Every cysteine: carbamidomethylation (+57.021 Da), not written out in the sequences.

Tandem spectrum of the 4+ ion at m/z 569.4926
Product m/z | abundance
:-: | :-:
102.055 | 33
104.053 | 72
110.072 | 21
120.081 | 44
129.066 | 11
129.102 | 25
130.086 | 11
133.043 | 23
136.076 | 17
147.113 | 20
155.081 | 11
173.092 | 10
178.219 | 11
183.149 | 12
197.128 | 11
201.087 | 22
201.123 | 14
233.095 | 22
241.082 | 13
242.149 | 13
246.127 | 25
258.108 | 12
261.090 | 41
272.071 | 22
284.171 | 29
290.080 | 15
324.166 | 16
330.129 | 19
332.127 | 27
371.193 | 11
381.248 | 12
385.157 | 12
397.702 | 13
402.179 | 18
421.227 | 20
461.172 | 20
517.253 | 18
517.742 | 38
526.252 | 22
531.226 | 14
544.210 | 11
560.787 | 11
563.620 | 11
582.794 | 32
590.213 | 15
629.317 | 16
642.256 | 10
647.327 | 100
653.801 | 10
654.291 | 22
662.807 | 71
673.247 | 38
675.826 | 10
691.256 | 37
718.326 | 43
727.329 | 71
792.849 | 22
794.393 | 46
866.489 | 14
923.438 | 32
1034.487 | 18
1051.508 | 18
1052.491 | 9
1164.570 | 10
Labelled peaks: y5 (647.327) | imm M (104.053) | y11^2+ (727.329) | y10^2+ (662.807) | y6 (794.393) | imm F (120.081) | y11-H2O^2+ (718.326) | b2 (261.090) | b6-H2O (673.247) | y8-NH3^2+ (517.742) | b6 (691.256) | imm E (102.055) | y7 (923.438) | y9^2+ (582.794) | y2 (284.171) | b3 (332.127) | y1-H2O (129.102) | imm C(cam) (133.043) | y12^2+ (792.849) | y8^2+ (526.252) | internal-EC-H2O (272.071) | y10-NH3^2+ (654.291) | a2 (233.095) | internal-EA (201.087) | imm H (110.072) | y3 (421.227) | b4 (461.172) | y1 (147.113) | internal-EAE (330.129) | internal-CLQ (402.179) | y5^2+ (324.166) | y5-H2O (629.317) | internal-EC (290.080) | b5 (590.213) | internal-ECLQ (531.226) | internal-LQ (242.149) | y6^2+ (397.702) | internal-QE (258.108) | y1-NH3 (130.086) | internal-LQE (371.193) | y9 (1164.570) | y10-H2O^2+ (653.801) | internal-EA-CO (173.092)
Shortlist:
1. MEAEETMECLQEFPEHHK (prob. 99%)
Mods: only the fixed ones
Chemical formula: C95H143N25O34S3
Mass error: +0.9 ppm
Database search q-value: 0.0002
Neutral mass: 2273.941 Da
Order not shown by the fragments: M1-E2, P14-E15

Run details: Fragmentation by HCD; spectra measured on Orbitrap Fusion ETD. The sample consists of synthetic peptides.